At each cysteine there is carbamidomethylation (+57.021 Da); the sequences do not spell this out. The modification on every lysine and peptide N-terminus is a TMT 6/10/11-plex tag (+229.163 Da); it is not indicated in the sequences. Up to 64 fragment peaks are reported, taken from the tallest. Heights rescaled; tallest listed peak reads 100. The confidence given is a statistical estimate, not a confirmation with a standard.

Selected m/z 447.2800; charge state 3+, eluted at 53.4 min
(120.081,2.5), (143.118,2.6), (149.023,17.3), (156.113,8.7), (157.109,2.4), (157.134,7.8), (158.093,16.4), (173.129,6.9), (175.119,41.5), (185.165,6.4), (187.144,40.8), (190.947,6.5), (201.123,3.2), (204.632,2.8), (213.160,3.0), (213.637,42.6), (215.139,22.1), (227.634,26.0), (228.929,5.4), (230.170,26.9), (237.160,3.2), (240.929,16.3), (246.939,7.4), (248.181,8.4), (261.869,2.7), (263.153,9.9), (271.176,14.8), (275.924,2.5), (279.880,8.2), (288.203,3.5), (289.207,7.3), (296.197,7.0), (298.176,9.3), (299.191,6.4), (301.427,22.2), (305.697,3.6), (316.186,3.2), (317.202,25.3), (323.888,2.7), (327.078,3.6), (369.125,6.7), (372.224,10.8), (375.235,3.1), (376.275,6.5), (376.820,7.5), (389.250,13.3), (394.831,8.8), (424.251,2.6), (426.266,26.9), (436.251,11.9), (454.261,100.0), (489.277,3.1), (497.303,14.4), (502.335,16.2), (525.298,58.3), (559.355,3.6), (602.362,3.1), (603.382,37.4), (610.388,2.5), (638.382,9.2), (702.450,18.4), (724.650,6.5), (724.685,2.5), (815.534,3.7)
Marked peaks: y1 (175.119) | y2 (288.203) | y3 (389.250) | y4 (502.335) | y5 (603.382) | y6 (702.450) | y7 (815.534) | y8+++ (296.197) | b1 (317.202) | b2 (454.261) | b2++ (227.634) | b3 (525.298) | b3++ (263.153) | b4 (638.382) | y1-H2O (157.109) | y1-NH3 (158.093) | y2-NH3 (271.176) | y3-NH3 (372.224) | b2-H2O (436.251) | a1 (289.207) | a2 (426.266) | a3 (497.303) | a4 (610.388) | internal-VT-CO (173.129) | internal-LV-CO (185.165) | internal-TL-CO (187.144) | internal-VT (201.123) | internal-LV (213.160) | internal-TL (215.139) | internal-TLT-H2O (298.176) | internal-TLT (316.186) | tag ion (230.170)
Peptide candidates:
#1 SHALVTLTLR (almost certain, 99%)
Elemental formula: C57[13C]4H107N16[15N]O16
Calculated monoisotopic mass: 1338.8186 Da
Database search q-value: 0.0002
Protein: Kinesin-like protein KIFC2 (Kifc2, O08672)
Residues: 602-611
Protein's organism: Mus musculus
Measured neutral mass: 1338.818 Da
Order taken from the database: none

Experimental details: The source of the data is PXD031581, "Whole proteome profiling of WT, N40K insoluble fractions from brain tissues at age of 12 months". This sample is of Mus musculus origin. Conditions of this sample: run type: fraction series; material: hippocampus; time: 12 months of age; extract: RIPA-insoluble fraction (8 M urea, 2% SDS); tmt mix: wild type and N40K transgenic; fraction: 25. Peptides were generated by digestion with trypsin. MS instrument: Q Exactive HF | fragmentation: HCD.